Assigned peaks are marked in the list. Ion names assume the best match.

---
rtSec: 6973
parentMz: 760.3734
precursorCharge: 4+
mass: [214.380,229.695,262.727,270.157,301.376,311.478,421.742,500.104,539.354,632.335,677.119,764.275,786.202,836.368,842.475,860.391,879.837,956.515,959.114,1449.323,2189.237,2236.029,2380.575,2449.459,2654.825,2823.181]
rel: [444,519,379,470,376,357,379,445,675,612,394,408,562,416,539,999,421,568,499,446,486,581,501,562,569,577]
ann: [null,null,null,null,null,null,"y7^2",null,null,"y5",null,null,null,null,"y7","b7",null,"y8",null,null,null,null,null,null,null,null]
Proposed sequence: LRTDC[Carbamidomethyl]VDIFYLHAPDHENPIQDTLR
Posterior probability: 60%
Measured neutral mass: 3037.464 Da

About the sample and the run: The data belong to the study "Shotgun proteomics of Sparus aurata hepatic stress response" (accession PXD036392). The material is from Sparus aurata. Recorded for this sample: material: liver; trial: net handling; time: 45 days. Proteins were digested with trypsin. Spectra were acquired on Q Exactive.